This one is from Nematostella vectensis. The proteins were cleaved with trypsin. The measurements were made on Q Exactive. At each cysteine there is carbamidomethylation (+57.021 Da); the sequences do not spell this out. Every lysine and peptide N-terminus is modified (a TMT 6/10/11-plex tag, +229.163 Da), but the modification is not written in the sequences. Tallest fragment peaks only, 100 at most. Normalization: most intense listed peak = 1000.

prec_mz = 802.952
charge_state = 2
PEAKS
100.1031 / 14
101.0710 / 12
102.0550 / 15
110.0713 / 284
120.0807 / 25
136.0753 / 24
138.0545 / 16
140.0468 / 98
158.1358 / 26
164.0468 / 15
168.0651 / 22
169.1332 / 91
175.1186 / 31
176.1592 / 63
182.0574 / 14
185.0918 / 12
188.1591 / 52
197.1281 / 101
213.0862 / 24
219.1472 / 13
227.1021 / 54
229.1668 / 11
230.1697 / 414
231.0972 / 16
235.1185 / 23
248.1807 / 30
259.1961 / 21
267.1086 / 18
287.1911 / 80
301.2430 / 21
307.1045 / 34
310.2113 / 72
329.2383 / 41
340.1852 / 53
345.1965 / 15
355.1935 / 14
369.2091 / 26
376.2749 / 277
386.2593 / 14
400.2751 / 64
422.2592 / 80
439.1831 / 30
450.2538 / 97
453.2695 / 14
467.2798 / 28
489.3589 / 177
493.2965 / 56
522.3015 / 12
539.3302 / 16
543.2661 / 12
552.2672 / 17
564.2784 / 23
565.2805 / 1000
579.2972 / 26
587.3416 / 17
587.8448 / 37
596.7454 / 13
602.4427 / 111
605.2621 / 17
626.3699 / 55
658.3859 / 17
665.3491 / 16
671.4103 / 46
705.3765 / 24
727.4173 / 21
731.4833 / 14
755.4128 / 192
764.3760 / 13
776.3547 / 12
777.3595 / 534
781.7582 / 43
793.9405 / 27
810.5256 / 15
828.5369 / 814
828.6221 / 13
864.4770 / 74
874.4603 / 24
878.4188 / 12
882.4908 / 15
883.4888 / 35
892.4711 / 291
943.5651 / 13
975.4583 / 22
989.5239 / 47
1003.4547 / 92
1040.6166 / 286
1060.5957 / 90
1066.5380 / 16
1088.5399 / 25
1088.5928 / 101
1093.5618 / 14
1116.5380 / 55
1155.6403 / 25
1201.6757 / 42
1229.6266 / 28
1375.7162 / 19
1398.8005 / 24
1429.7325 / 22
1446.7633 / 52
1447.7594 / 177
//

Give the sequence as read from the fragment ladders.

The precursor has m/z 802.952 and charge 2+, which gives a neutral mass of 1603.889 Da.

y series from the C-terminal end, starting value H2O + H+ (19.018):
y1 376.2749: +357.2571 = K(+229.16)
y2 489.3589: +113.0840 = L/I
y3 602.4427: +113.0838 = L/I
y4 731.4833: +129.0406 = E
y5 828.5369: +97.0536 = P
y6 943.5651: +115.0282 = D
y7 1040.6166: +97.0515 = P
y8 1155.6403: +115.0237 = D
MH+ minus the last y ion: 449.26 = perhaps G + Y, after taking off the terminal +229.16 (order unknown)

b ladder, read from the N-terminal end, beginning with a proton (1.007):
b1 287.1911: +286.1838 = G with the terminal +229.16
b2 450.2538: +163.0627 = Y
b3 565.2805: +115.0267 = D
b5 777.3595: +212.0790 = perhaps D + P (order unknown)
b7 1003.4547: +226.0952 = perhaps E + P (order unknown)
b8 1116.5380: +113.0833 = L/I
b9 1229.6266: +113.0886 = L/I
Difference between MH+ less water and the last b ion: 357.26 = K(+229.16)

Answer: the peptide is GYDPDPEILK, with calculated mass 1603.886 Da. Note that the steps do not separate L from I.

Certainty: firm, 99%
Fragment assignments:
y(1)	376.2749
y(2)	489.3589
y(3)	602.4427
y(4)	731.4833
y(5)	828.5369
y(6)	943.5651
y(7)	1040.6166
y(8)	1155.6403
b(1)	287.1911
b(2)	450.2538
b(3)	565.2805
b(5)	777.3595
b(7)	1003.4547
b(8)	1116.5380
b(9)	1229.6266
y(5)-H2O	810.5256
a(1)	259.1961
a(2)	422.2592
a(7)	975.4583
a(8)	1088.5399
p-H2O^2+	793.9405
int DP-CO	185.0918
int DP	213.0862
int PE	227.1021
int PEI	340.1852
int PDPE	439.1831
int PEIL	453.2695
int PDPEI	552.2672
int PDPEIL	665.3491
immonium E	102.0550
immonium Y	136.0753
intact tag	230.1697